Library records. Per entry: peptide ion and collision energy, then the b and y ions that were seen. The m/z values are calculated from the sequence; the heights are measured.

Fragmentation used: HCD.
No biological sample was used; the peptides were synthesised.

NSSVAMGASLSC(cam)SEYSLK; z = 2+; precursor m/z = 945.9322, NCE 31
147.113 : 47 <y_1>
202.082 : 100 <b_2>
260.197 : 16 <y_2>
289.114 : 23 <b_3>
347.229 : 37 <y_3>
388.183 : 18 <b_4>
459.220 : 59 <b_5>
510.292 : 45 <y_4>
587.276 : 7 <y_10 2+>
639.335 : 3 <y_5>
651.306 : 3 <y_12 2+>
718.319 : 6 <b_8>
726.367 : 19 <y_6>
805.351 : 4 <b_9>
886.398 : 21 <y_7>
973.430 : 47 <y_8>
1005.467 : 4 <b_11>
1086.514 : 13 <y_9>
1173.546 : 35 <y_10>
1244.583 : 38 <y_11>
1301.604 : 67 <y_12>
1432.645 : 60 <y_13>
1503.682 : 52 <y_14>
1602.750 : 2 <y_15>

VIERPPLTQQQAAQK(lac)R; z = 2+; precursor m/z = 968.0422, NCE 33
175.119 : 48 <y_1>
213.160 : 15 <b_2>
498.303 : 68 <b_4>
622.341 : 16 <y_10 2+>
681.380 : 11 <b_12 2+>
719.394 : 74 <y_12 2+>
797.445 : 57 <y_13 2+>
805.493 : 12 <b_7>
1340.728 : 21 <y_11>
1432.791 : 20 <b_13>
1437.781 : 100 <y_12>
1560.849 : 16 <b_14>

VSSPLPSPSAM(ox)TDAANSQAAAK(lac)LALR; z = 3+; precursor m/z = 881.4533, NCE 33
175.119 : 69 <y_1>
187.108 : 4 <b_2>
274.140 : 6 <b_3>
288.203 : 38 <y_2>
359.240 : 39 <y_3>
371.193 : 12 <b_4>
472.324 : 40 <y_4>
484.277 : 26 <b_5>
581.329 : 5 <b_6>
668.361 : 13 <b_7>
672.440 : 34 <y_5>
743.477 : 59 <y_6>
814.515 : 100 <y_7>
860.438 : 14 <y_16 2+>
885.552 : 100 <y_8>
987.999 : 15 <y_19 2+>
1013.610 : 44 <y_9>
1080.042 : 9 <y_21 2+>
1100.642 : 45 <y_10>
1214.685 : 37 <y_11>
1285.722 : 20 <y_12>

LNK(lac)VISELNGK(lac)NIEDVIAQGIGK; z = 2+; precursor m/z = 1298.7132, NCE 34
147.113 : 5 <y_1>
204.134 : 19 <y_2>
228.134 : 10 <b_2>
317.218 : 7 <y_3>
374.240 : 34 <y_4>
428.250 : 100 <b_3>
502.298 : 9 <y_5>
527.319 : 26 <b_4>
573.336 : 48 <y_6>
640.403 : 8 <b_5>
686.420 : 17 <y_7>
785.488 : 11 <y_8>
900.515 : 11 <y_9>
1029.557 : 13 <y_10>
1256.684 : 8 <y_12>
1513.822 : 7 <y_14>
1627.865 : 7 <y_15>
1740.949 : 7 <y_16>

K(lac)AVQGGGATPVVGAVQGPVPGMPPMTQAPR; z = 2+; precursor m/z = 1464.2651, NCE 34
175.119 : 9 <y_1>
272.160 : 17 <b_2>
272.172 : 9 <y_2>
343.209 : 8 <y_3>
371.229 : 31 <b_3>
499.287 : 9 <b_4>
572.315 : 10 <y_5>
613.330 : 6 <b_6>
670.352 : 5 <b_7>
741.389 : 6 <b_8>
800.408 : 10 <y_7>
842.437 : 13 <b_9>
897.461 : 100 <y_8>
1028.502 : 4 <y_9>
1038.558 : 5 <b_11>
1085.523 : 4 <y_10>
1182.576 : 73 <y_11>
1378.697 : 10 <y_13>
1435.719 : 26 <y_14>
1563.777 : 9 <y_15>
1662.845 : 5 <y_16>
1790.904 : 9 <y_18>
1889.972 : 4 <y_19>

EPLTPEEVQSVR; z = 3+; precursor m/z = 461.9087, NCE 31
175.119 : 100 <y_1>
227.103 : 23 <b_2>
274.187 : 8 <y_2>
294.677 : 4 <y_5 2+>
340.187 : 1 <b_3>
361.219 : 33 <y_3>
441.234 : 12 <b_4>
472.246 : 28 <y_8 2+>
489.278 : 63 <y_4>
522.770 : 4 <y_9 2+>
588.346 : 15 <y_5>
667.330 : 5 <b_6>
717.389 : 8 <y_6>
796.372 : 12 <b_7>
846.432 : 7 <y_7>
895.441 : 7 <b_8>

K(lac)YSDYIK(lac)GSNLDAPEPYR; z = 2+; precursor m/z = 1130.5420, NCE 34
175.119 : 26 <y_1>
364.187 : 34 <b_2>
435.235 : 45 <y_3>
451.219 : 18 <b_3>
566.246 : 24 <b_4>
661.330 : 34 <y_5>
729.309 : 8 <b_5>
732.367 : 100 <y_6>
847.394 : 15 <y_7>
960.479 : 6 <y_8>
1074.521 : 11 <y_9>
1161.553 : 16 <y_10>
1218.575 : 80 <y_11>
1418.691 : 68 <y_12>
1531.775 : 26 <y_13>
1694.838 : 9 <y_14>
1809.865 : 6 <y_15>
1896.897 : 7 <y_16>

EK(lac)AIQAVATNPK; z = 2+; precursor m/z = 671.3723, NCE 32
147.113 : 31 <y_1>
244.166 : 52 <y_2>
330.166 : 67 <b_2>
358.208 : 37 <y_3>
401.203 : 100 <b_3>
414.732 : 2 <y_8 2+>
459.256 : 25 <y_4>
514.287 : 22 <b_4>
530.293 : 58 <y_5>
606.851 : 5 <y_11 2+>
629.362 : 48 <y_6>
642.346 : 11 <b_5>
700.399 : 83 <y_7>
828.457 : 98 <y_8>
941.541 : 55 <y_9>
1012.579 : 79 <y_10>
1098.579 : 1 <b_10>
1195.632 : 1 <b_11>

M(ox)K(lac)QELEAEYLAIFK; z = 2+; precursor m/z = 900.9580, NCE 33
147.113 : 70 <y_1>
294.181 : 88 <y_2>
348.159 : 100 <b_2>
407.265 : 30 <y_3>
476.217 : 53 <b_3>
478.302 : 61 <y_4>
524.237 : 19 <b_8 2+>
591.386 : 33 <y_5>
605.260 : 48 <b_4>
754.450 : 37 <y_6>
847.387 : 16 <b_6>
954.529 : 59 <y_8>
1047.466 : 24 <b_8>
1083.572 : 42 <y_9>
1196.656 : 45 <y_10>
1210.530 : 15 <b_9>
1325.699 : 50 <y_11>
1453.757 : 31 <y_12>